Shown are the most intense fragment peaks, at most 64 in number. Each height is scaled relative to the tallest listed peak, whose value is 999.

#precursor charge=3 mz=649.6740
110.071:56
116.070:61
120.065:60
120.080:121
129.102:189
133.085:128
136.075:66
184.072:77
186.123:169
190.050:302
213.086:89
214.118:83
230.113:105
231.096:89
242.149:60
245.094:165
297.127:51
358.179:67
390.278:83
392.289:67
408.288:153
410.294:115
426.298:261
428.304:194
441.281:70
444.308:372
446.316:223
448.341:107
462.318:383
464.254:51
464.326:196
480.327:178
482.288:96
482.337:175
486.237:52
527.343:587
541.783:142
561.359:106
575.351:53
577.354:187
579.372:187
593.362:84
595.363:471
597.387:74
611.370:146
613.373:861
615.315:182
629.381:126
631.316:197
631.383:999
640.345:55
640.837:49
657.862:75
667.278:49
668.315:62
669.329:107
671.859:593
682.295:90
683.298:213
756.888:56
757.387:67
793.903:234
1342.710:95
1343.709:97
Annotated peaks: 120.07 -> y1, 214.12 -> b2, 441.28 -> b4, 541.78 -> b9++, 615.32 -> b10++, 1342.71 -> b11, 671.86 -> b11++, 793.90 -> b13++, 230.11 -> y2-H2O, 231.10 -> y2-NH3, 186.12 -> a2, 110.07 -> immonium H, 120.08 -> immonium F, 1343.71 -> b11 iso1
Matches:
1. NVKVLDFEHFLPM(ox)LQT 0.90
Modifications: oxidation on M13
Chemical formula: C90H139N21O25S
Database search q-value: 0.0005
Protein: Myosin light polypeptide 6 (MYL6, P60660)
Protein positions: 61-76

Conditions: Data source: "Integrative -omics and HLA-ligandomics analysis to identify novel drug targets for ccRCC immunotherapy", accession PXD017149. The sample is from Homo sapiens. Experimental condition: material: tumor tissue; clinical group: clear cell renal cell carcinoma; extract: HLA class II peptides (Tü39 and L243 immunoprecipitation). Protease treatment was omitted before the peptides were measured. Spectra were recorded on LTQ Orbitrap using HCD fragmentation.